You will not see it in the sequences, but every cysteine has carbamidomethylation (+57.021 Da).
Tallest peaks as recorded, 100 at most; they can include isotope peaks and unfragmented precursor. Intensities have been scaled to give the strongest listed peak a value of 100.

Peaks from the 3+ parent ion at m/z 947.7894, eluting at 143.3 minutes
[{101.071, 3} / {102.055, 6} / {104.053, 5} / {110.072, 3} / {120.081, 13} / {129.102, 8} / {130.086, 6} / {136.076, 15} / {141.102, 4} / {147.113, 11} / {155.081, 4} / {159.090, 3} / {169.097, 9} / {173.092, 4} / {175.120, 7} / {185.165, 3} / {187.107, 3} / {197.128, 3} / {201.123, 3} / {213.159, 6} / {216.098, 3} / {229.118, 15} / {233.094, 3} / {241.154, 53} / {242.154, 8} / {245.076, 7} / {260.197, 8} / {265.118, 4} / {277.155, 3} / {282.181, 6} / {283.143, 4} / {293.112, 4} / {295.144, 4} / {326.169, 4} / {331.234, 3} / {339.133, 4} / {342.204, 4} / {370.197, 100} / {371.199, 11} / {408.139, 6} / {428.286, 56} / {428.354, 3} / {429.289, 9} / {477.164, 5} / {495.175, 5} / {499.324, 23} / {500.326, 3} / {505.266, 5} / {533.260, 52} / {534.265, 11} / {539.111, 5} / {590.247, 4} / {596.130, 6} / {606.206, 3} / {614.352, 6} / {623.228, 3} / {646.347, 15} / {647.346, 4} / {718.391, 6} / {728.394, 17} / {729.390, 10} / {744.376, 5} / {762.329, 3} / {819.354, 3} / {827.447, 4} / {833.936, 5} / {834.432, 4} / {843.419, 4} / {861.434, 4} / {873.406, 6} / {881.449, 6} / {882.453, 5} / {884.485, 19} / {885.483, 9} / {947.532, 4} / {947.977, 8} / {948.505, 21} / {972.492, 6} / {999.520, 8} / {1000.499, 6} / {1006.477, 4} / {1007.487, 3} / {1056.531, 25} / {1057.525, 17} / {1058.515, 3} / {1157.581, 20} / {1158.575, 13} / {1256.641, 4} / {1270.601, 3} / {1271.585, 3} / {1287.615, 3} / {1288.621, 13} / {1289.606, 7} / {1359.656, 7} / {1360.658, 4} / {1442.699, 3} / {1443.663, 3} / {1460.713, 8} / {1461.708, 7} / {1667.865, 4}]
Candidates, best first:
1. (fo)-IVEYLQSYDEITAMTGDGVNDAPALK | 0.90
Calculated mass: 2840.3426 Da
Explained intensity: 75%
Cleavages seen: 18 of 25
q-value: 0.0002
From protein: Sarcoplasmic/endoplasmic reticulum calcium ATPase 1 (Atp2a1, Q8R429)
Residues whose order the peaks leave open: I1-V2, Q6-S7, Y8-I11, G16-D17, G18-V19
Fragment annotation:
| m/z | ion |
|---|---|
| 370.197 | b3 |
| 428.286 | y4 |
| 241.154 | b2 |
| 533.260 | b4 |
| 1056.531 | y11 |
| 499.324 | y5 |
| 1157.581 | y12 |
| 884.485 | y9 |
| 728.394 | y7 |
| 1057.525 | y11 13C |
| 229.118 | internal VE |
| 136.076 | immonium Y |
| 646.347 | b5 |
| 1158.575 | y12 13C |
| 1288.621 | y13 |
| 534.265 | b4 13C |
| 371.199 | b3 13C |
| 147.113 | y1 |
| 429.289 | y4 13C |
| 169.097 | internal AP |
| 885.483 | y9 13C |
| 129.102 | y1-H2O |
| 1460.713 | y15 |
| 260.197 | y2 |
| 245.076 | internal DE |
| 1359.656 | y14 |
| 1461.708 | y15 13C |
| 213.159 | a2 |
| 408.139 | internal YDE |
| 614.352 | y6 |
| 130.086 | y1-NH3 |
| 282.181 | internal PAL |
| 102.055 | immonium E |
| 104.053 | immonium M |
| 505.266 | a4 |
| 495.175 | internal SYDE |
| 861.434 | b7 |
| 141.102 | internal AP-CO |
| 843.419 | b7-H2O |
| 265.118 | internal EY-CO |
| 173.092 | internal TA |
| 647.346 | b5 13C |
| 342.204 | a3 |
| 1360.658 | y14 13C |
| 293.112 | internal EY |
| 155.081 | internal TA-H2O |
| 331.234 | y3 |
| 1271.585 | y13-NH3 |
| 1270.601 | y13-H2O |
| 500.326 | y5 13C |
| 233.094 | internal MT |
| 201.123 | internal VE-CO |
| 216.098 | internal QS |
| 1442.699 | y15-H2O |
| 277.155 | internal YL |
| 101.071 | immonium Q |

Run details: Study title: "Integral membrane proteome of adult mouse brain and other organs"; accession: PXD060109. Sample origin: Mus musculus. Conditions of this sample: genotype: wild type; material: skeletal muscle; extract: integral membrane fraction (carbonate-extracted); time: adult. Protease used: trypsin.